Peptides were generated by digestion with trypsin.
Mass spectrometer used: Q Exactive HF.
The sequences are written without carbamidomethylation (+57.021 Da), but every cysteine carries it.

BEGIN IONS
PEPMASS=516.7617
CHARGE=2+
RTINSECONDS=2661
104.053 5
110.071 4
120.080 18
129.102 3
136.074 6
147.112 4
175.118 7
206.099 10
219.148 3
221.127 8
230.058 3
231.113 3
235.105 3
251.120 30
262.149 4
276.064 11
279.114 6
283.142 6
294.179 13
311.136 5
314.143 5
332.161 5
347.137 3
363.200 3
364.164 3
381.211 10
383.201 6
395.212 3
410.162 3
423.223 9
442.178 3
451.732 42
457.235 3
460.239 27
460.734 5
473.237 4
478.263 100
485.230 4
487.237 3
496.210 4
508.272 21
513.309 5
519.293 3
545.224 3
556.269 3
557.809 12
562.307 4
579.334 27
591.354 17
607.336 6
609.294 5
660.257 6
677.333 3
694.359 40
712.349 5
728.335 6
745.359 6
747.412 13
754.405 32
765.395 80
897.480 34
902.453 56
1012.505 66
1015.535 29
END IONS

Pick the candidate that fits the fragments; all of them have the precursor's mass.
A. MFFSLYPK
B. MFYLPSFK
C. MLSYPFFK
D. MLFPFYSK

B; MFYLPSFK.

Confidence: secure
Assigned peaks: Imm-M 104.053, Imm-F 120.080, y1-18 129.102, Imm-Y 136.074, y1 147.112, a2 251.120, b2 279.114, y2 294.179, PSF internal 332.161, y3-18 363.200, y3 381.211, b3 442.178, y4 478.263, y5 591.354, y6 754.405